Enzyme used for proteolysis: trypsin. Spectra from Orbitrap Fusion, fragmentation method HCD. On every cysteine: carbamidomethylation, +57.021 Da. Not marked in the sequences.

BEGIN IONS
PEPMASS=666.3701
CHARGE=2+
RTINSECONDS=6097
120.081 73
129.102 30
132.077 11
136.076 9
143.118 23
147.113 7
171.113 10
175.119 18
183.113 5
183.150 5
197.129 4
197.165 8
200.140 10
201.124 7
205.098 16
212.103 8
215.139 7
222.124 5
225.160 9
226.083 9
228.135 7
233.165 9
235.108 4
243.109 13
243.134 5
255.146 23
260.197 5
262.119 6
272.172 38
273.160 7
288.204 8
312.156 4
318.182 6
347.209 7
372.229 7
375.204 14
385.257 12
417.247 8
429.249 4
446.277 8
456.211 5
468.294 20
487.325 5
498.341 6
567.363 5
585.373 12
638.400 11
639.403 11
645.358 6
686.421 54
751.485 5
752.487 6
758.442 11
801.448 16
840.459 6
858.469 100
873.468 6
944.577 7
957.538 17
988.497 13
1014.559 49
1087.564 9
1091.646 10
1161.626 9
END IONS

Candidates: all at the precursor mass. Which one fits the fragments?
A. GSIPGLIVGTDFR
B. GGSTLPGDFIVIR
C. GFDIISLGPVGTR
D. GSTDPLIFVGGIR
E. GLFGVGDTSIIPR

E; GLFGVGDTSIIPR. Matched fragment ions of the b and y series: 2 for A, 2 for B, 2 for C, 2 for D and 14 for E.

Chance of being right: 99%
Identified fragments: {"120.081": "imm. F", "143.118": "a2", "171.113": "b2", "175.119": "y1", "183.113": "int(SI-H2O)", "201.124": "int(SI)", "205.098": "int(FG)", "255.146": "y2-NH3", "272.172": "y2", "318.182": "b3", "347.209": "a4", "375.204": "b4", "385.257": "y3", "498.341": "y4", "567.363": "y5-H2O", "585.373": "y5", "686.421": "y6", "801.448": "y7", "840.459": "y8-H2O", "858.469": "y8", "957.538": "y9", "1014.559": "y10", "1161.626": "y11"}